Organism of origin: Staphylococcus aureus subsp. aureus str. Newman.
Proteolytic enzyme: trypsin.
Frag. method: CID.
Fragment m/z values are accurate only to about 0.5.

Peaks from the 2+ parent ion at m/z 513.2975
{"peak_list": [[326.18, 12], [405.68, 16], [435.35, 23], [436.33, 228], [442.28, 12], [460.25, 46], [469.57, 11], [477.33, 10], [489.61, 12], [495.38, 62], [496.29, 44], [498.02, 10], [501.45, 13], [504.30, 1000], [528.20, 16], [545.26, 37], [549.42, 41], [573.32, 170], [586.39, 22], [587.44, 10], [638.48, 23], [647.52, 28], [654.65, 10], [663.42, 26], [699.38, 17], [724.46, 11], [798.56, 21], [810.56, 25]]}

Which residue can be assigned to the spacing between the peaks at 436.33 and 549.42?
It works out to 113.09, which fits leucine or isoleucine (L/I) (residue mass 113.08).

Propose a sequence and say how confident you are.
QSFNIPALK(+8), 0.99

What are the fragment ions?
m/z 436.33: y4+
m/z 460.25: b4-NH3+
m/z 504.30: precursor-H2O++
m/z 549.42: y5+
m/z 573.32: b5-NH3+
m/z 663.42: y6+
m/z 810.56: y7+

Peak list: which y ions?
y4, y5, y6 and y7.

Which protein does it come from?
Penicillin binding protein 2 (pbpB, A0A0H3KCS5), residues 453 to 461.

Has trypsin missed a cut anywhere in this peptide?
None present.